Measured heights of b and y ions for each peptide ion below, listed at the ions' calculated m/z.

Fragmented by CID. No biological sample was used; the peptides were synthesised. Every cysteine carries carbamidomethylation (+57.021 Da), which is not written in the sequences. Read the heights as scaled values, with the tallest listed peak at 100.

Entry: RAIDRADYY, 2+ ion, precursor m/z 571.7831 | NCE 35
182.081	1	y1
228.146	1	b2
306.682	5	b5²⁺
341.230	2	b3
342.201	2	b6²⁺
344.158	1	y5²⁺
345.145	2	y2
399.714	100	b7²⁺
401.672	1	y6²⁺
456.257	22	b4
458.214	1	y7²⁺
460.171	1	y3
481.246	9	b8²⁺
493.733	1	y8²⁺
612.358	1	b5
683.395	1	b6
687.310	18	y5
798.422	2	b7
802.337	1	y6
915.421	2	y7
961.485	1	b8
986.458	4	y8

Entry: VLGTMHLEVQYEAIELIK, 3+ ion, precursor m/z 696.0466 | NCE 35
213.160	3	b2
260.197	1	y2
270.181	1	b3
308.207	1	y5²⁺
371.229	1	b4
373.281	3	y3
408.247	1	y7²⁺
441.231	1	b8²⁺
489.779	15	y8²⁺
490.765	4	b9²⁺
502.269	11	b5
502.324	11	y4
553.808	9	y9²⁺
554.795	28	b10²⁺
603.342	9	y10²⁺
615.408	11	y5
636.326	20	b11²⁺
639.328	4	b6
667.864	14	y11²⁺
686.445	29	y6
700.848	1	b12²⁺
724.406	1	y12²⁺
736.366	17	b13²⁺
752.412	1	b7
792.908	11	b14²⁺
792.935	11	y13²⁺
815.487	23	y7
857.429	11	b15²⁺
858.455	7	y14²⁺
881.455	10	b8
908.979	2	y15²⁺
913.971	20	b16²⁺
937.490	100	y16²⁺
970.514	28	b17²⁺
978.551	36	y8
980.523	12	b9
994.032	9	y17²⁺
1106.609	4	y9
1108.582	11	b10
1205.678	1	y10
1271.645	3	b11
1400.688	1	b12
1471.725	1	b13
1584.809	1	b14
1584.863	1	y13

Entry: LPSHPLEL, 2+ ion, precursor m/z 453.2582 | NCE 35
132.102	5	y1
211.144	9	b2
218.121	1	b4²⁺
261.145	8	y2
266.648	1	b5²⁺
298.176	2	b3
323.190	4	b6²⁺
348.190	3	y6²⁺
374.229	12	y3
387.711	86	b7²⁺
396.716	89	y7²⁺
435.235	100	b4
471.281	42	y4
532.288	6	b5
608.340	4	y5
645.372	40	b6
695.372	17	y6
774.414	45	b7
792.425	30	y7

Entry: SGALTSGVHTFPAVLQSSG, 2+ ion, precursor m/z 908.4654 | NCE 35
329.182	4	b4
378.162	11	y4
430.230	3	b5
456.233	3	b10²⁺
491.246	31	y5
517.262	3	b6
572.293	2	y11²⁺
574.283	1	b7
578.293	3	b12²⁺
590.314	8	y6
613.812	6	b13²⁺
661.352	3	y7
663.346	22	b14²⁺
673.352	5	b8
693.854	2	y14²⁺
719.888	39	b15²⁺
744.378	4	y15²⁺
758.404	77	y8
783.917	75	b16²⁺
800.920	6	y16²⁺
810.410	11	b9
827.433	74	b17²⁺
836.439	3	y17²⁺
864.949	2	y18²⁺
870.949	32	b18²⁺
911.458	1	b10
1006.520	3	y10
1058.526	91	b11
1143.579	14	y11
1155.579	4	b12
1226.616	22	b13
1242.648	2	y12
1299.669	9	y13
1325.685	100	b14
1386.701	9	y14
1438.769	46	b15
1487.749	4	y15
1566.828	4	b16
1728.891	1	y18

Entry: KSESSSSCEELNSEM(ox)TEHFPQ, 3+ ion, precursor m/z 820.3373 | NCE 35
244.129	6	y2
260.124	1	b5²⁺
303.640	1	b6²⁺
329.153	1	y5²⁺
345.177	1	b3
347.156	1	b7²⁺
391.198	8	y3
427.171	1	b8²⁺
432.209	1	b4
453.195	1	y7²⁺
517.716	1	y8²⁺
519.241	3	b5
528.257	10	y4
556.214	4	b10²⁺
561.232	4	y9²⁺
606.273	2	b6
612.756	6	b11²⁺
618.253	4	y10²⁺
657.299	5	y5
669.778	4	b12²⁺
693.305	3	b7
713.294	10	b13²⁺
739.317	8	y12²⁺
758.347	8	y6
777.815	8	b14²⁺
803.838	14	y13²⁺
851.333	4	b15²⁺
853.336	3	b8
883.853	1	y14²⁺
901.856	4	b16²⁺
905.382	8	y7
927.369	1	y15²⁺
966.378	15	b17²⁺
970.885	1	y16²⁺
982.378	2	b9
1014.401	1	y17²⁺
1034.907	39	b18²⁺
1057.917	1	y18²⁺
1108.441	100	b19²⁺
1111.421	9	b10
1121.457	7	y9
1122.439	5	y19²⁺
1156.968	6	b20²⁺
1165.955	1	y20²⁺
1224.505	7	b11
1235.500	7	y10
1338.548	3	b12
1348.584	1	y11
1425.580	1	b13
1477.626	1	y12
1554.622	1	b14
1606.669	1	y13

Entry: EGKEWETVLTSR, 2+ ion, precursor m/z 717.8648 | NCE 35
262.151	9	y2
315.166	7	b3
363.199	27	y3
380.169	1	b6²⁺
403.224	1	y7²⁺
444.209	22	b4
476.283	46	y4
480.227	1	b8²⁺
496.264	1	y8²⁺
575.351	22	y5
587.293	2	b10²⁺
624.833	44	y10²⁺
630.288	13	b5
653.344	63	y11²⁺
676.399	57	y6
759.331	11	b6
805.441	62	y7
860.378	4	b7
959.447	9	b8
991.521	100	y8
1072.531	8	b9
1120.563	64	y9
1173.579	5	b10
1248.658	1	y10
1260.611	3	b11
1305.680	1	y11

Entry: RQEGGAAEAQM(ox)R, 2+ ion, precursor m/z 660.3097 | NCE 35
285.167	1	b2
300.148	2	b6²⁺
335.667	5	b7²⁺
400.188	6	b8²⁺
414.210	55	b3
425.198	2	y8²⁺
450.213	2	y3
453.709	4	y9²⁺
471.231	1	b4
499.736	2	b10²⁺
521.250	52	y4
528.253	6	b5
573.254	9	b11²⁺
599.290	9	b6
650.293	8	y5
670.327	6	b7
721.330	1	y6
792.367	2	y7
799.369	100	b8
849.388	5	y8
870.406	19	b9
906.410	31	y9
998.465	16	b10
1035.452	1	y10
1145.500	6	b11
1163.511	12	y11

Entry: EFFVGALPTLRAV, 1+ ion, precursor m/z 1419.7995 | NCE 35
458.309	4	y4
523.255	1	b4
651.314	7	b6
656.409	15	y6
764.398	6	b7
769.493	7	y7
840.530	6	y8
897.552	6	y9
962.498	1	b9
996.620	7	y10
1075.582	3	b10
1143.688	7	y11
1231.683	40	b11
1290.757	100	y12
1302.720	22	b12

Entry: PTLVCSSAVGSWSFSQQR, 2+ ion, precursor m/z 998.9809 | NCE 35
303.178	1	y2
312.192	1	b3
411.260	7	b4
431.236	3	y3
518.268	11	y4
571.291	4	b5
591.289	1	y10²⁺
658.323	4	b6
665.337	14	y5
670.323	3	y12²⁺
745.355	6	b7
752.369	30	y6
793.854	4	y14²⁺
816.392	15	b8
843.389	2	y15²⁺
915.460	24	b9
938.448	27	y7
950.455	9	y17²⁺
972.482	7	b10
1025.480	16	y8
1059.514	4	b11
1082.501	100	y9
1181.570	41	y10
1245.593	7	b12
1252.607	20	y11
1332.625	5	b13
1339.639	20	y12
1426.671	18	y13
1479.694	6	b14
1566.726	1	b15
1586.702	26	y14
1685.770	5	y15
1694.784	1	b16
1798.854	1	y16
1822.843	5	b17
1899.902	2	y17

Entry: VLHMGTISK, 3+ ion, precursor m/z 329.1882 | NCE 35
147.113	4	y1
174.118	2	y3²⁺
175.613	1	b3²⁺
213.160	4	b2
224.642	2	y4²⁺
234.145	9	y2
241.133	2	b4²⁺
253.153	1	y5²⁺
318.673	7	y6²⁺
320.168	14	b6²⁺
347.229	7	y3
350.219	8	b3
376.710	2	b7²⁺
387.202	19	y7²⁺
420.226	3	b8²⁺
443.744	100	y8²⁺
448.277	3	y4
481.259	1	b4
505.298	5	y5
538.281	1	b5
636.339	4	y6
639.328	2	b6
752.412	1	b7

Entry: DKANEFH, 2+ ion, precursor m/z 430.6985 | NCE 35
156.077	99	y1
215.108	21	b4²⁺
244.129	19	b2
303.145	44	y2
309.138	10	y5²⁺
315.166	17	b3
353.164	19	b6²⁺
373.185	100	y6²⁺
546.231	31	y4
558.252	35	b5
617.268	84	y5
705.320	40	b6
745.363	1	y6

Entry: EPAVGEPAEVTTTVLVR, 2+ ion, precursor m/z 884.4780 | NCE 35
274.187	1	y2
298.140	1	b3
387.271	4	y3
397.208	3	b4
454.230	1	b5
486.340	2	y4
509.301	1	y9²⁺
583.272	7	b6
587.388	4	y5
593.346	7	y11²⁺
657.867	1	y12²⁺
680.325	1	b7
686.378	1	y13²⁺
688.435	4	y6
735.912	4	y14²⁺
751.362	1	b8
771.430	3	y15²⁺
789.483	13	y7
819.957	2	y16²⁺
888.551	2	y8
979.473	1	b10
1017.594	7	y9
1080.521	1	b11
1088.631	2	y10
1181.568	1	b12
1185.684	100	y11
1282.616	1	b13
1314.726	4	y12
1371.748	21	y13
1381.685	1	b14
1470.816	1	y14
1494.769	1	b15
1541.853	1	y15
1593.837	1	b16
1638.906	1	y16

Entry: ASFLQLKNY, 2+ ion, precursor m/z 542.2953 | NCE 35
159.076	1	b2
182.081	45	y1
269.155	2	y4²⁺
296.124	9	y2
306.145	2	b3
333.184	1	y5²⁺
394.737	13	b7²⁺
419.229	14	b4
424.219	6	y3
451.758	100	b8²⁺
463.261	5	y7²⁺
537.303	1	y4
547.287	1	b5
660.372	6	b6
665.362	5	y5
778.446	4	y6
788.466	19	b7
902.509	66	b8
925.514	2	y7
1012.546	1	y8

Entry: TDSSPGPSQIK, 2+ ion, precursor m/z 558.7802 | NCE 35
217.082	14	b2
260.197	2	y2
304.114	4	b3
315.184	1	y6²⁺
363.711	14	y7²⁺
388.255	1	y3
391.146	14	b4
407.227	2	y8²⁺
450.743	6	y9²⁺
475.287	1	y4
488.199	2	b5
508.256	1	y10²⁺
545.220	1	b6
572.340	4	y5
629.362	7	y6
642.273	1	b7
726.414	100	y7
729.305	1	b8
813.446	11	y8
857.364	2	b9
900.479	25	y9
970.448	6	b10
1015.505	1	y10